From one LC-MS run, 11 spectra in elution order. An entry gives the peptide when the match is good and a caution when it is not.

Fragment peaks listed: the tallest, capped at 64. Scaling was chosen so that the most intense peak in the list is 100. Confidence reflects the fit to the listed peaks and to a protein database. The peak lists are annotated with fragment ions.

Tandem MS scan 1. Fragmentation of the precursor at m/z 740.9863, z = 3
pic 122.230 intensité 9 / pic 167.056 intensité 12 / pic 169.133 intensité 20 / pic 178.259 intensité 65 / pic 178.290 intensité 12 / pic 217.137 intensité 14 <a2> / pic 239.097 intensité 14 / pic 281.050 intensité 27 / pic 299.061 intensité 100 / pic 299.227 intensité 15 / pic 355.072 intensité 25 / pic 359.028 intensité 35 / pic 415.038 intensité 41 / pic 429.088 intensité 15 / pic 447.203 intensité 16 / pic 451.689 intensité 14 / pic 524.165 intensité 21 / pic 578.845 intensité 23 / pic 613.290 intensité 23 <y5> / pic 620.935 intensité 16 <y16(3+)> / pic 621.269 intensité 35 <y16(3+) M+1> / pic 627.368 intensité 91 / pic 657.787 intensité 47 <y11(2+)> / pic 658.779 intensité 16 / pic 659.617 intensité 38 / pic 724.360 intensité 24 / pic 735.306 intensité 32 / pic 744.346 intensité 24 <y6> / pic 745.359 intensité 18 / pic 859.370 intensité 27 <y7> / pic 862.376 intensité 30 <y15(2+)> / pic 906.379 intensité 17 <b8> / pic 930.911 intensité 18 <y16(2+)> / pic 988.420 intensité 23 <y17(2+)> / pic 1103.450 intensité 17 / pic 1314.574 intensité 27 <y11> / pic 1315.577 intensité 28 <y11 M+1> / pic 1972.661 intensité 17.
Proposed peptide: LMDHGQSHPDDKDMYSTRS at M+1 - 0.90
Source protein: MICOS complex subunit Mic27 (Apool, Q78IK4); Taxon: Mus musculus; Order taken from the database: L1-M2, G5-H8, P9-K12, Y15-S19

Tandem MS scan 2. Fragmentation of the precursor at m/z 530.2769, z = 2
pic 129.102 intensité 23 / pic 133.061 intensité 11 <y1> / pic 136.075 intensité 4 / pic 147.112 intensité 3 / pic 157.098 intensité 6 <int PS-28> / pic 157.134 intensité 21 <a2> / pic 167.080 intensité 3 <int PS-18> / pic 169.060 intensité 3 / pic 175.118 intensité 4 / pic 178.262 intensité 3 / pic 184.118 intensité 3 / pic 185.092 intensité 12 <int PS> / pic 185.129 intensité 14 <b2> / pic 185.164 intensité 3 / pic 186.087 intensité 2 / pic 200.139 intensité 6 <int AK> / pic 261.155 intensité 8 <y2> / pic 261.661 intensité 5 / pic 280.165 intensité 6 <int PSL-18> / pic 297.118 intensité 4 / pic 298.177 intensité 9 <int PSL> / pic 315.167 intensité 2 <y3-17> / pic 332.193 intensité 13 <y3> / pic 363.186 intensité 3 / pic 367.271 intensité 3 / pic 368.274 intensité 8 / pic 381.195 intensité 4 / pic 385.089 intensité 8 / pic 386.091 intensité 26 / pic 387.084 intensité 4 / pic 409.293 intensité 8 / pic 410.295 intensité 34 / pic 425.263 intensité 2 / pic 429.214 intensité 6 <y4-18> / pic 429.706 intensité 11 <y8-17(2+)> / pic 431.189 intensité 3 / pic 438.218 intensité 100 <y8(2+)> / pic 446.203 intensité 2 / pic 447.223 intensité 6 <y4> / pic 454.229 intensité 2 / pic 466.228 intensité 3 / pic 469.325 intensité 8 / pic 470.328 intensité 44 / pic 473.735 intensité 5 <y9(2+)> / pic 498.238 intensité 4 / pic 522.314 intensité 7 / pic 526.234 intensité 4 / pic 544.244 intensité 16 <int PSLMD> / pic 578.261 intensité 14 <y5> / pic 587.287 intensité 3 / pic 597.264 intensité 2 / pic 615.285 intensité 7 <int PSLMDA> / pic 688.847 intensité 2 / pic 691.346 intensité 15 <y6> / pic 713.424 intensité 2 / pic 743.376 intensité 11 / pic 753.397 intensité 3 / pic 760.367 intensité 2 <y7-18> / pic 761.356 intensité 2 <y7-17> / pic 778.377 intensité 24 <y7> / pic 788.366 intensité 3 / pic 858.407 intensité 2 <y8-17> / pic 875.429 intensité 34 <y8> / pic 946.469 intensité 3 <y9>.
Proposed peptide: LAPSLMDAKN - 0.99
Precursor error: -3.6 ppm; Source protein: Glycine N-acyltransferase-like protein Keg1 (Keg1, Q9DCY0); Taxon: Mus musculus; Order taken from the database: none

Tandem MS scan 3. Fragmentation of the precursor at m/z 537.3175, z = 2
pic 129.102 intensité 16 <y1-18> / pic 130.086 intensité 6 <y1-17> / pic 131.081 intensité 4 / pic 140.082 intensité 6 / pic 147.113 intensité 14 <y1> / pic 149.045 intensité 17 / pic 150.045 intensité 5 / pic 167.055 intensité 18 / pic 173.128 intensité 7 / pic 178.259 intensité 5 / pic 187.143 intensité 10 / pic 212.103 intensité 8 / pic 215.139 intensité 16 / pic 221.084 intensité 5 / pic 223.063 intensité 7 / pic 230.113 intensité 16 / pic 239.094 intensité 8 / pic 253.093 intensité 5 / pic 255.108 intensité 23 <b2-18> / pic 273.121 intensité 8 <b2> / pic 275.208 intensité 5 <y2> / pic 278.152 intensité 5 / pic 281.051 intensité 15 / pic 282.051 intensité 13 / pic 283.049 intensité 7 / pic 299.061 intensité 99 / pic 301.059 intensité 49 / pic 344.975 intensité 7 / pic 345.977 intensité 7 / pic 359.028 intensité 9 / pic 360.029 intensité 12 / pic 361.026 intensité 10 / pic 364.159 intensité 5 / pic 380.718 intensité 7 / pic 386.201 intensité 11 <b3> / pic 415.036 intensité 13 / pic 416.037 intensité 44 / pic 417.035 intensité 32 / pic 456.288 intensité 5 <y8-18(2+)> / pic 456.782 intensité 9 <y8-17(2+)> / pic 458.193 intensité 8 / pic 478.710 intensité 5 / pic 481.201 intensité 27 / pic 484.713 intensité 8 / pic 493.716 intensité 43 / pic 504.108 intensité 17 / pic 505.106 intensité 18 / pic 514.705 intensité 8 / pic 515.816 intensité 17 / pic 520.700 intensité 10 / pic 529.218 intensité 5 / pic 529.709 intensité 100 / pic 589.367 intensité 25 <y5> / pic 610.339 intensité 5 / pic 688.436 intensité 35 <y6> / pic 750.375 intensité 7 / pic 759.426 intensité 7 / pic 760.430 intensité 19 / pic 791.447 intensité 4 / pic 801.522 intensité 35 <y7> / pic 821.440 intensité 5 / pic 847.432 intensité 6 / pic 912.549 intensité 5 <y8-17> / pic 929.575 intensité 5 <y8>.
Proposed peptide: [+43.0058]-TQLVSNLKK - 0.90
Precursor error: -3.4 ppm; Source protein: Aspartate aminotransferase, mitochondrial (Got2, P05202); Taxon: Mus musculus; Order taken from the database: S5-L7

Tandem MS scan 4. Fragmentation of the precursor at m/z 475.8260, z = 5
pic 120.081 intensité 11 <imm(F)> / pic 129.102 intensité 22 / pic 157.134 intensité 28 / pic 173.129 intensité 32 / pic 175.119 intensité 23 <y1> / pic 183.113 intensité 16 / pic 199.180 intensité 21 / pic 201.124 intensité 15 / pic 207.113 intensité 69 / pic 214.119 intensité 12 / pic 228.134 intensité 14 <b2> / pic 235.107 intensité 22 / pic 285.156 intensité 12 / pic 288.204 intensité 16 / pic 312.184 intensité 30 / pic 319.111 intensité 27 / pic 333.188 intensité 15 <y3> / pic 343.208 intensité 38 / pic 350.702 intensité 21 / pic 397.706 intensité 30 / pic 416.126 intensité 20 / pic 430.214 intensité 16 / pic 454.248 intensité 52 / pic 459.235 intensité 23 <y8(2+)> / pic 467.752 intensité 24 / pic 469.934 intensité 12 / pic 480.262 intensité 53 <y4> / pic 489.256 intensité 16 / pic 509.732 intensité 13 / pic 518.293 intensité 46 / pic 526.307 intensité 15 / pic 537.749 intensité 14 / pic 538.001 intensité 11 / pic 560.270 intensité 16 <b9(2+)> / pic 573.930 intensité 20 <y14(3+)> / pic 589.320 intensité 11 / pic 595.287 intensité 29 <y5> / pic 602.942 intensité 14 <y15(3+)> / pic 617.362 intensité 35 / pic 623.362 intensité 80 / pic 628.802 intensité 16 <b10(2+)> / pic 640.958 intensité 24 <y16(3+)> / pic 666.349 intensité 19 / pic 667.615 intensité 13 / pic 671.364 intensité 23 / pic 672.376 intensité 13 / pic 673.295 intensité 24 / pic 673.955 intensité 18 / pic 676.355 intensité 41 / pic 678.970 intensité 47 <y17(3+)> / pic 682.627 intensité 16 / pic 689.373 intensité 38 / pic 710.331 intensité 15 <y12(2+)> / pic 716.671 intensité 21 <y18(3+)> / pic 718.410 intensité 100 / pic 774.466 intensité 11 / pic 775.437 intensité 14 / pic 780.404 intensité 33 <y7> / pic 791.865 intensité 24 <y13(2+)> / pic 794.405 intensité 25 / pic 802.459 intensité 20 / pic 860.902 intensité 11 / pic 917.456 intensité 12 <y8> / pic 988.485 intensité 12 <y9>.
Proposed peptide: [+43.0058]-ALLNNSHYYHMAHGKDFASR - 0.80; other - 0.20

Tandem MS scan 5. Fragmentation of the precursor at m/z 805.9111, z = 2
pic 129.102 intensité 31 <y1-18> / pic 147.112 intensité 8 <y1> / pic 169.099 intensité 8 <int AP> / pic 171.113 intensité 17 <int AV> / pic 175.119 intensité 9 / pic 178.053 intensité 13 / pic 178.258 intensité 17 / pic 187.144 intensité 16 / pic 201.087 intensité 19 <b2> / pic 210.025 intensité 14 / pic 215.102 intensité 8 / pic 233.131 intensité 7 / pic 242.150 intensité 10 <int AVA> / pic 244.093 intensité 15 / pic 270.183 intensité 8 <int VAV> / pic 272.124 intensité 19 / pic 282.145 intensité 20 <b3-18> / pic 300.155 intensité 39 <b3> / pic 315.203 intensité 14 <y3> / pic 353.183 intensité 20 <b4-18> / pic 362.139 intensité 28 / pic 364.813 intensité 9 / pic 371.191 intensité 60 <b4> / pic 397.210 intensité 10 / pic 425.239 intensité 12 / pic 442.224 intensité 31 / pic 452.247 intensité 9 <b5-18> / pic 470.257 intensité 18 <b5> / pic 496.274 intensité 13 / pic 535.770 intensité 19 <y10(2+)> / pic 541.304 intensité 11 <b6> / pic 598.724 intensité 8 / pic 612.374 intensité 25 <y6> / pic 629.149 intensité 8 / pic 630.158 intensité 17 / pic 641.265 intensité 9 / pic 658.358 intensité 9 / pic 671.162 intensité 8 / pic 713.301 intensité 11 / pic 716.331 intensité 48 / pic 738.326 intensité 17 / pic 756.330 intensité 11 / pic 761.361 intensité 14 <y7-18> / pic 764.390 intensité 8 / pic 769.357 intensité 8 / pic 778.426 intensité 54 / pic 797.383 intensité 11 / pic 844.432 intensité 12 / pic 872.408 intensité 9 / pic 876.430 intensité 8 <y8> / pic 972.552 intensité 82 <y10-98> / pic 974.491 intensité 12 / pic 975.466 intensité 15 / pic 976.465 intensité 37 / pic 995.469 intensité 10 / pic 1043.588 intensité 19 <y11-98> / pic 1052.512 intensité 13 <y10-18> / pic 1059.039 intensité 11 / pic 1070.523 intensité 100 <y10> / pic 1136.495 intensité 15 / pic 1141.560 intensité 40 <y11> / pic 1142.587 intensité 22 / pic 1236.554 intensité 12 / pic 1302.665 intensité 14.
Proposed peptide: EAVAVAPPPS[+79.9663]PSLPAK - 0.95
Precursor error: -2.5 ppm; Source protein: Low-density lipoprotein receptor-related protein 2 (Lrp2, A2ARV4); Taxon: Mus musculus; Order taken from the database: E1-A2, P9-S10, P11-L13, P14-A15

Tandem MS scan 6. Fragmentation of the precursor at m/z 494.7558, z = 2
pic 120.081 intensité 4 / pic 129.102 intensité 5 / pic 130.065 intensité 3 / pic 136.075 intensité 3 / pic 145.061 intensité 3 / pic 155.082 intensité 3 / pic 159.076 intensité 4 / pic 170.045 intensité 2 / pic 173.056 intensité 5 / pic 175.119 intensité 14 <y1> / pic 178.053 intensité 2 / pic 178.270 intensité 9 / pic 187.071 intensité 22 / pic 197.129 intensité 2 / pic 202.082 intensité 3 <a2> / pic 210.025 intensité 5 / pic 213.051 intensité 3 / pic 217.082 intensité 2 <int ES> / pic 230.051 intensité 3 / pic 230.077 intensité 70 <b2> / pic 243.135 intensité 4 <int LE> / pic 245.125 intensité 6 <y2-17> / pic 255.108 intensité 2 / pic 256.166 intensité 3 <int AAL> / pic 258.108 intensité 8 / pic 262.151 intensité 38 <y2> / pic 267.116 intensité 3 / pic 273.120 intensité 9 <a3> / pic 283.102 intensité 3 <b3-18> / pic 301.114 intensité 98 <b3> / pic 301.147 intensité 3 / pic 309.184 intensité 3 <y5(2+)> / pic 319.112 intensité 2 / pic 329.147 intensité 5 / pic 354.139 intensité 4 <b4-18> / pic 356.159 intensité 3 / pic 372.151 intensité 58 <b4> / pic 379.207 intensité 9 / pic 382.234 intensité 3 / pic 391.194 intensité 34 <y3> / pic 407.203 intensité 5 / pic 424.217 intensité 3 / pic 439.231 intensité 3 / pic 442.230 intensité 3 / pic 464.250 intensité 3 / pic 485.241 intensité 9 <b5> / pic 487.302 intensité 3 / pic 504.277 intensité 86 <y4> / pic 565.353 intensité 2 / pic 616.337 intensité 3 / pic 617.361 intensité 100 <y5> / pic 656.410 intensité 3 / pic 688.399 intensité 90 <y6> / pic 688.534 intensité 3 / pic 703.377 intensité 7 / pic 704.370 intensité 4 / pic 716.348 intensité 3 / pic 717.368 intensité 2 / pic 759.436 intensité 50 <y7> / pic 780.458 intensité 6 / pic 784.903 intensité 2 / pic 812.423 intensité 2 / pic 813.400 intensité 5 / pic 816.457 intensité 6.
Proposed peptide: [+43.0058]-GEAALLESR - 0.85; other - 0.15
Precursor error: -1.5 ppm; Source protein: Meprin A subunit alpha (Mep1a, P28825); Taxon: Mus musculus; Order taken from the database: G1-E2

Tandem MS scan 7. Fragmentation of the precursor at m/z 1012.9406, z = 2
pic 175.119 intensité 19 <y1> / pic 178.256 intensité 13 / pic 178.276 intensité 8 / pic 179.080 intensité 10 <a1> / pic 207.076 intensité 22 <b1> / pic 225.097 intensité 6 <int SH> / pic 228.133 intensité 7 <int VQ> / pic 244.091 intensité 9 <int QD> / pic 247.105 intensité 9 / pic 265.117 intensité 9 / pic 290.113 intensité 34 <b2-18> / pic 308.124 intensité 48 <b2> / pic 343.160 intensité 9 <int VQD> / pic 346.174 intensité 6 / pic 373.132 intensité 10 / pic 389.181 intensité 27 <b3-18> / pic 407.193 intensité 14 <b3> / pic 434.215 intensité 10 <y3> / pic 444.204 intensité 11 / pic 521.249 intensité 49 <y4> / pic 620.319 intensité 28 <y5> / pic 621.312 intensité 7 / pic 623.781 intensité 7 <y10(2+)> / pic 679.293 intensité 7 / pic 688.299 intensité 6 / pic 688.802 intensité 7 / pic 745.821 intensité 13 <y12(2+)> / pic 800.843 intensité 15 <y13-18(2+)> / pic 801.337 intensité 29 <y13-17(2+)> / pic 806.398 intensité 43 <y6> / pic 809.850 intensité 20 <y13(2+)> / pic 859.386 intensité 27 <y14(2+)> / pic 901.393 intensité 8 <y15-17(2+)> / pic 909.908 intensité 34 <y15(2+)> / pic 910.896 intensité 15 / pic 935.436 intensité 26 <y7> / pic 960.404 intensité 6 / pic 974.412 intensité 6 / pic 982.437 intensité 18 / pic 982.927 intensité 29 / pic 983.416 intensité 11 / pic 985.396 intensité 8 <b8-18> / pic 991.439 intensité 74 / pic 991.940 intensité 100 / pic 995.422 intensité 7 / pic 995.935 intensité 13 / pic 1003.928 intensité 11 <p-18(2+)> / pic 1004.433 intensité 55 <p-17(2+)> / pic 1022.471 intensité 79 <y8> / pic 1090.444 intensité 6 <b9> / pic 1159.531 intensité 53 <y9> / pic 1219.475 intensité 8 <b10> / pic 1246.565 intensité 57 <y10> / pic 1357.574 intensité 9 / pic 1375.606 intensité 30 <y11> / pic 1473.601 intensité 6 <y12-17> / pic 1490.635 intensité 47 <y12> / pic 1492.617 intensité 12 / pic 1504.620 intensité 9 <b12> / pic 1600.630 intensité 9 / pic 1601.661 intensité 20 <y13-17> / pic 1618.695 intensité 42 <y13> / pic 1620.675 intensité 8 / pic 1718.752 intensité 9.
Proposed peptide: [+43.0058]-YTVQDESHSEWVSC[+57.0215]VR - 0.80; other - 0.20

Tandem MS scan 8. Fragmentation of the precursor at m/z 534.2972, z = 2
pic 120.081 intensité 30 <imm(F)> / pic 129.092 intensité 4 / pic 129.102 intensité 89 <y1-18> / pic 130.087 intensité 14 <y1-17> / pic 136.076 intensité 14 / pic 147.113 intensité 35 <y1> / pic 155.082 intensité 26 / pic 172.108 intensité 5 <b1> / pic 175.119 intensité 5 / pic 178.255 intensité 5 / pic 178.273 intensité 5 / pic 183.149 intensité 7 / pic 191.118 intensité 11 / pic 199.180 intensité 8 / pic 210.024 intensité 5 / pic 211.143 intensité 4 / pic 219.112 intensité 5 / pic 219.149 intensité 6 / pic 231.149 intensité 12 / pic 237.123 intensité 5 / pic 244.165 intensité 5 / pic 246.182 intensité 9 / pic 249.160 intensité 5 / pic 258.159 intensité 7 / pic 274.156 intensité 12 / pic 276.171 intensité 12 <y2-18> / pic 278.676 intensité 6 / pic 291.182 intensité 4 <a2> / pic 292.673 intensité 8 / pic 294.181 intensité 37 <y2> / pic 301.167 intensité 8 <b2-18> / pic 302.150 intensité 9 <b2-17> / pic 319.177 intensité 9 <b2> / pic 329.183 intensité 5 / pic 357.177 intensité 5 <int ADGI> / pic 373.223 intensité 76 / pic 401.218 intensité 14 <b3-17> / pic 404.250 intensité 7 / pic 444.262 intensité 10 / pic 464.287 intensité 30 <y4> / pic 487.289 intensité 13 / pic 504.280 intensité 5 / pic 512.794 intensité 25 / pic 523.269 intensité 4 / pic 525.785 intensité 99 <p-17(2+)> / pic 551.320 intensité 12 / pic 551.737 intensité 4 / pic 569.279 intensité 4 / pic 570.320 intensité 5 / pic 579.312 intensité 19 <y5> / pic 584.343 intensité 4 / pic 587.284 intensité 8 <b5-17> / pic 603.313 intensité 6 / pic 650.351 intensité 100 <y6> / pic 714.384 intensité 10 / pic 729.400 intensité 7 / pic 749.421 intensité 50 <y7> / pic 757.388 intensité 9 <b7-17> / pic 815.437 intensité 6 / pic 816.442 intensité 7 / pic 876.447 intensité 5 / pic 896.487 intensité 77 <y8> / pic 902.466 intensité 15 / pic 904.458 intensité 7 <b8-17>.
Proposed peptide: [+43.0058]-KFVADGIFK - 0.90
Precursor error: -1.2 ppm; Source protein: Small ribosomal subunit protein uS3 (Rps3, P62908); Taxon: Mus musculus; Order taken from the database: G6-I7

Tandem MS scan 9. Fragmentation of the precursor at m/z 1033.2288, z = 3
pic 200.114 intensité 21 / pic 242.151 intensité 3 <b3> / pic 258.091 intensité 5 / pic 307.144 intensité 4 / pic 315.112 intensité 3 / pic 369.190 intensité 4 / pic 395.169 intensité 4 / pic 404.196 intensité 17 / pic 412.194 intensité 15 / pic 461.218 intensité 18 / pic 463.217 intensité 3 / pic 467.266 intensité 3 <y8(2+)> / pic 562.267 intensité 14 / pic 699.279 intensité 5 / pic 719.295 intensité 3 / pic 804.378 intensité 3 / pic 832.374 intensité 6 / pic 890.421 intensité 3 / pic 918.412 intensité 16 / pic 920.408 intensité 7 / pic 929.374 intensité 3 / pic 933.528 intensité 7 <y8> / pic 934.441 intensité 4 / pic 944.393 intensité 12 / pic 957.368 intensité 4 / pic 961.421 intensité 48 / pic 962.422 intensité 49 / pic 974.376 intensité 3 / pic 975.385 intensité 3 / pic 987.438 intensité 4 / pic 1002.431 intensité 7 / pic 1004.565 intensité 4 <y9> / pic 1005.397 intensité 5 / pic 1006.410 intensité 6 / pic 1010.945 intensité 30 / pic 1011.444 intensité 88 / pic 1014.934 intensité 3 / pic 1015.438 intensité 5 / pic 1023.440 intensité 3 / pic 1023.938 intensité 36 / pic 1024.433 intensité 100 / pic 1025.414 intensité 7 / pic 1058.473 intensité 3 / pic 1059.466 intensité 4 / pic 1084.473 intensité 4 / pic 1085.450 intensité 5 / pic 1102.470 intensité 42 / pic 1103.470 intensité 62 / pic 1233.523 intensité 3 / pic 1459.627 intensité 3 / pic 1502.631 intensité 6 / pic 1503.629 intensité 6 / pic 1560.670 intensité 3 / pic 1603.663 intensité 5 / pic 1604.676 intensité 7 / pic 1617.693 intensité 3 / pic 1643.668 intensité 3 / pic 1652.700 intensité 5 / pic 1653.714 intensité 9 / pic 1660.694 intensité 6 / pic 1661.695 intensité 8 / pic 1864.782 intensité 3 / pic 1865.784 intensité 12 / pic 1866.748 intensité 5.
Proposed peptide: AAVLWELHKPFTIEDIEVAPPKAHEVR at M+2 - 0.50; other - 0.50

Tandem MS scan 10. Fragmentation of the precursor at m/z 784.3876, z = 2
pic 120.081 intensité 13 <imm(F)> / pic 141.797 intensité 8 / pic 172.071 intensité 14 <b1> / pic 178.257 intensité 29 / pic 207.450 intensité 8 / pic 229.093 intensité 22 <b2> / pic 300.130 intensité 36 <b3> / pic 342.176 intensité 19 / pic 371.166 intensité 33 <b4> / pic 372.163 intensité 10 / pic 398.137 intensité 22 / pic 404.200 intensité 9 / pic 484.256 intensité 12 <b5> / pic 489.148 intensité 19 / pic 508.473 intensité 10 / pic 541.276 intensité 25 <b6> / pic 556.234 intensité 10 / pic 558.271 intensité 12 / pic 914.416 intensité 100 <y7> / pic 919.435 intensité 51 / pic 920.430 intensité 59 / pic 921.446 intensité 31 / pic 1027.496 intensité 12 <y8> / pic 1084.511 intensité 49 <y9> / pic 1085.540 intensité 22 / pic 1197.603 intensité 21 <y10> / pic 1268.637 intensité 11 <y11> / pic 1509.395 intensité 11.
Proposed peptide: [+43.0058]-QGAALGIPYFTAC[+57.0215]R - 0.90
Precursor error: -0.4 ppm; Source protein: Quinone oxidoreductase (Cryz, P47199); Taxon: Mus musculus; Order taken from the database: P8-R14

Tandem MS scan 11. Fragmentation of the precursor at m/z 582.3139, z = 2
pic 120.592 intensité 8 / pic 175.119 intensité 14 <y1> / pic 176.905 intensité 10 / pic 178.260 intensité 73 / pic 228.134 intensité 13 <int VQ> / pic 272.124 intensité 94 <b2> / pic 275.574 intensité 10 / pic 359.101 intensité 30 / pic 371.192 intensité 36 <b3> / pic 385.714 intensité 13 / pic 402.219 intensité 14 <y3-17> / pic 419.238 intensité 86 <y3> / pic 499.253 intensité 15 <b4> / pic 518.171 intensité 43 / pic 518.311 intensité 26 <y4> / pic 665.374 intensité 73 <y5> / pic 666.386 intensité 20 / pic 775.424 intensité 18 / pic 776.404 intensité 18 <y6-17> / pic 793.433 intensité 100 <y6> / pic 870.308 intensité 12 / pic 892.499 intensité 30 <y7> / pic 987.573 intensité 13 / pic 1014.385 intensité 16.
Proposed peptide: [+43.0058]-DIVQFVPFR - 0.90
Precursor error: -0.2 ppm; Order taken from the database: D1-I2, P7-F8

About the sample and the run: This one is from Mus musculus. Protease used: trypsin. Acquisition: HCD on Orbitrap Fusion Lumos.